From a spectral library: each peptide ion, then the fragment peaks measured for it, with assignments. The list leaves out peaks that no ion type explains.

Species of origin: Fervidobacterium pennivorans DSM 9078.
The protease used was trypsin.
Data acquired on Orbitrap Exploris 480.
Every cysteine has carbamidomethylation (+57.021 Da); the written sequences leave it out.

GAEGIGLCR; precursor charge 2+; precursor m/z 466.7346
129.07 51 = b2
130.07 2 = b2 isotope
133.04 4 = immonium C(cam)
143.12 6 = int(GI-CO)
158.09 1 = y1-NH3
169.06 4 = int(EG-H2O)
171.11 3 = int(GI)
173.09 3 = int(AE-CO)
175.12 16 = y1
187.07 12 = int(EG)
201.09 3 = int(AE)
228.13 2 = int(GIG)
230.11 2 = a3
240.10 2 = b3-H2O
258.11 7 = b3
287.13 2 = a4
297.12 2 = b4-H2O
309.67 1 = y5++
315.13 11 = b4
318.12 11 = y2-NH3
331.14 3 = int(GLC)
335.15 15 = y2
448.23 10 = y3
488.23 5 = y4-NH3
505.25 100 = y4
618.34 17 = y5
658.34 2 = y6-NH3
675.36 65 = y6
786.39 8 = y7-H2O
804.40 20 = y7
ID confidence: 0.99

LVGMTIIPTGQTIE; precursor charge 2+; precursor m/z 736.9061
148.06 22 = y1
185.16 100 = a2
213.16 94 = b2
261.15 15 = y2
270.18 24 = b3
484.25 15 = b5-H2O
502.27 17 = b5
597.34 20 = b6-H2O
615.35 24 = b6
745.37 44 = y7
858.46 17 = y8
ID confidence: 0.99

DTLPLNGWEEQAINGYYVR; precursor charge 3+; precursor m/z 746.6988
136.08 28 = immonium Y
159.09 15 = immonium W
175.12 24 = y1
189.09 14 = a2
199.07 22 = b2-H2O
217.08 26 = b2
257.16 25 = y2-NH3
274.19 8 = y2
312.16 34 = b3-H2O
325.19 21 = int(PLN)
382.21 9 = int(PLNG)
437.25 15 = y3
600.31 8 = y4
657.33 41 = y5
697.33 12 = int(PLNGWE)
754.35 11 = y6-NH3
771.38 100 = y6
867.44 7 = y7-NH3
884.46 50 = y7
955.49 45 = y8
1083.55 13 = y9
1212.60 13 = y10
1341.63 12 = y11
ID confidence: 0.99

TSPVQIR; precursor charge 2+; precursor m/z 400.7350
158.09 10 = y1-NH3
161.09 64 = a2
175.12 45 = y1
189.09 25 = b2
271.18 6 = y2-NH3
288.20 10 = y2
306.69 71 = y5++
325.19 9 = int(PVQ)
416.26 50 = y3
515.33 51 = y4
612.38 100 = y5
ID confidence: 0.98

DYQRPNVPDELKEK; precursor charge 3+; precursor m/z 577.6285
129.10 95 = y1-H2O
130.09 13 = y1-NH3
136.08 32 = immonium Y
147.11 32 = y1
251.10 99 = a2
258.14 11 = y2-H2O
276.16 12 = y2
342.13 25 = int(PDE)
404.25 20 = y3
429.73 47 = y7++
455.21 16 = int(PDEL)
496.26 16 = int(QRPN)
517.33 12 = y4
563.26 14 = b4
646.38 18 = y5
712.35 14 = int(PDELKE)
718.38 12 = y12-NH3++
726.89 24 = y12++
761.40 32 = y6
774.35 99 = b6
845.43 53 = a7
858.46 100 = y7
873.42 33 = b7
ID confidence: 0.99